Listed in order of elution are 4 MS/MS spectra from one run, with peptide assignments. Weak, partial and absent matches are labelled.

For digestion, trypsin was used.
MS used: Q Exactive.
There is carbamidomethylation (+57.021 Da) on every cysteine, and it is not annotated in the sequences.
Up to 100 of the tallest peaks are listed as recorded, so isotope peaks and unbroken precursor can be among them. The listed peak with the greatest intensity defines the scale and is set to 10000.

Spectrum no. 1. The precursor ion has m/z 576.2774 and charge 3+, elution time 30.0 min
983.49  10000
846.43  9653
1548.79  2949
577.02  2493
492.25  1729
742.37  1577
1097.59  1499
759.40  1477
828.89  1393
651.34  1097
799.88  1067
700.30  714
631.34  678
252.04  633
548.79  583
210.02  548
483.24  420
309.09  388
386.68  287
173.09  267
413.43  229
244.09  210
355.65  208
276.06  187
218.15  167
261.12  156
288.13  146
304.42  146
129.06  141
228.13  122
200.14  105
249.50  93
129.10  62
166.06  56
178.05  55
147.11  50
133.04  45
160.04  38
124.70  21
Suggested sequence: AGDCNLIHSGAGENLAK
Posterior probability: 99%
Peaks accounted for: 129.06 -> b2, 129.10 -> y1-18, 133.04 -> C(cam) immonium, 147.11 -> y1, 200.14 -> y2-18, 218.15 -> y2, 228.13 -> NL internal, 244.09 -> b3, 276.06 -> DC internal, 483.24 -> y10-18^2, 492.25 -> y10^2, 548.79 -> y11^2, 631.34 -> y6, 742.37 -> y14^2, 759.40 -> y8, 799.88 -> y15^2, 846.43 -> y9, 983.49 -> y10

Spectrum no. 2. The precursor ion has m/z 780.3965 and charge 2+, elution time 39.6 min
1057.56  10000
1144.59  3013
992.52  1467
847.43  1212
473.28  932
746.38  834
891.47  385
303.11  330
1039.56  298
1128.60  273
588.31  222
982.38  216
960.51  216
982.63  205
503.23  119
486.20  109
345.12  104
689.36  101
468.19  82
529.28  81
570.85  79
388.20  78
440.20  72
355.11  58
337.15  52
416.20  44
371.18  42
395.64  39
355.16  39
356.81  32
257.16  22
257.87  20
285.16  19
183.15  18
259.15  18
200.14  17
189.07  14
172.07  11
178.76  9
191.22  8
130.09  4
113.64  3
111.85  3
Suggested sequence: MGNISPLTGTNGEIR
Posterior probability: 99%
Peaks accounted for: 172.07 -> GN internal, 189.07 -> b2, 285.16 -> GNI internal, 303.11 -> b3, 388.20 -> a4, 416.20 -> b4, 486.20 -> b5-17, 503.23 -> b5, 529.28 -> y10^2, 588.31 -> y5, 689.36 -> y6, 746.38 -> y7, 847.43 -> y8, 960.51 -> y9, 1039.56 -> y10-18, 1057.56 -> y10, 1144.59 -> y11

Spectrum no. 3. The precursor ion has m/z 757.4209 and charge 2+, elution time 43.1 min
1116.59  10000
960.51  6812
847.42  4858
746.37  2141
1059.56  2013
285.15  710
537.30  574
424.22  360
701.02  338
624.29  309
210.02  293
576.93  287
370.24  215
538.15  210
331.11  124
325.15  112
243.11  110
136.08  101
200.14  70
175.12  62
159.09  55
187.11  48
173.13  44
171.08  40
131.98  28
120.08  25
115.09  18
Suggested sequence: LGNIGVLTGTNGEIR
Posterior probability: 75%
Other candidates: LGNIGVLTGESGQIR - 15%
Peaks accounted for (best match): 175.12 -> y1, 285.15 -> b3, 424.22 -> y8^2, 537.30 -> b6-17, 746.37 -> y7, 847.42 -> y8, 960.51 -> y9, 1116.59 -> y11

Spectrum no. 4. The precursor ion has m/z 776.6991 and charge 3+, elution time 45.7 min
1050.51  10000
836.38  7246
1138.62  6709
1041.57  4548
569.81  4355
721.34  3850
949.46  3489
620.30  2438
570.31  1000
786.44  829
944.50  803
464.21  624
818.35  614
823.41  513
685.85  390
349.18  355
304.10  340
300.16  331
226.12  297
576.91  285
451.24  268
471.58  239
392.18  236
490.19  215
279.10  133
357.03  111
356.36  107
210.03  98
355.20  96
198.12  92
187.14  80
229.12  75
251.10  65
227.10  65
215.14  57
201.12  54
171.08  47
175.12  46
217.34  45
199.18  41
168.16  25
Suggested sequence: YDLAVSTEGDQVTLDTGVDSSR
Posterior probability: 90%
Peaks accounted for: 175.12 -> y1, 187.14 -> TL-28 internal, 201.12 -> VT internal, 215.14 -> TL internal, 229.12 -> DL internal, 251.10 -> a2, 279.10 -> b2, 300.16 -> DLA internal, 349.18 -> y3, 392.18 -> b3, 464.21 -> y4, 620.30 -> y6, 721.34 -> y7, 836.38 -> y8, 949.46 -> y9, 1050.51 -> y10